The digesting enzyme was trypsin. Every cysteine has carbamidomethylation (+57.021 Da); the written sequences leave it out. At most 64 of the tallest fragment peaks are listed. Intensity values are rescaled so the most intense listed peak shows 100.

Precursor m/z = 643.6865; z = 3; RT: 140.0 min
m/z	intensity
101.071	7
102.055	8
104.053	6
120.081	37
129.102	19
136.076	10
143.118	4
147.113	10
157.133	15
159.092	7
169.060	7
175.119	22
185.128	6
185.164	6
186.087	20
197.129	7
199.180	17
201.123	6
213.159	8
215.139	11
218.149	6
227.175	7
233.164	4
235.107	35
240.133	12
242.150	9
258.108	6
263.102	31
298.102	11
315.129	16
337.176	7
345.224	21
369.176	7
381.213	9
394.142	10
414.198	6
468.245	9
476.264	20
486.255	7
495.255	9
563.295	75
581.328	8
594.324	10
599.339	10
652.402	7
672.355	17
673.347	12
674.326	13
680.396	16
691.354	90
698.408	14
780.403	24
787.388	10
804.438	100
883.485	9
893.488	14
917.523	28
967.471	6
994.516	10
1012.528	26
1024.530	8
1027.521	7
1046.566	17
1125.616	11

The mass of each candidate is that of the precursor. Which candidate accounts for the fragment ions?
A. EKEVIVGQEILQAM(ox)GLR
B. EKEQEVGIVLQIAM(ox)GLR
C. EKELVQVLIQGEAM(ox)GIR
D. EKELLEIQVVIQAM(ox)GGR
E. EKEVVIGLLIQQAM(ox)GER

Answer: A, EKEVIVGQEILQAM(ox)GLR. Count of matched b and y ions: 13 for A, 7 for B, 4 for C, 2 for D and 3 for E.

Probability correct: 0.99
Interpreted peaks: 175.119 -> y1 +R, 345.224 -> y3 +GL, 563.295 -> y5 +AM(ox), 691.354 -> y6 +Q, 804.438 -> y7 +L, 917.523 -> y8 +I, 1046.566 -> y9 +E, 486.255 -> b4, 599.339 -> b5 +I, 698.408 -> b6 +V, 883.485 -> b8 +GQ, 1012.528 -> b9 +E, 1125.616 -> b10 +I, 674.326 -> y6-NH3, 240.133 -> b2-H2O, 369.176 -> b3-H2O, 468.245 -> b4-H2O, 581.328 -> b5-H2O, 680.396 -> b6-H2O, 994.516 -> b9-H2O, 102.055 -> a1, 185.164 -> internal-VI-CO, 186.087 -> internal-GQ, 199.180 -> internal-IL-CO, 213.159 -> internal-VI, 227.175 -> internal-IL, 242.150 -> internal-LQ, 258.108 -> internal-QE, 315.129 -> internal-GQE, 414.198 -> internal-VGQE, 101.071 -> immonium Q, 104.053 -> immonium M
Likely co-fragmented peptide: DFMLWVNYAK [z=2] - 147.113 -> y1, 218.149 -> y2, 263.102 -> b2, 381.213 -> y3, 394.142 -> b3, 495.255 -> y4, 594.324 -> y5, 780.403 -> y6, 893.488 -> y7, 1024.530 -> y8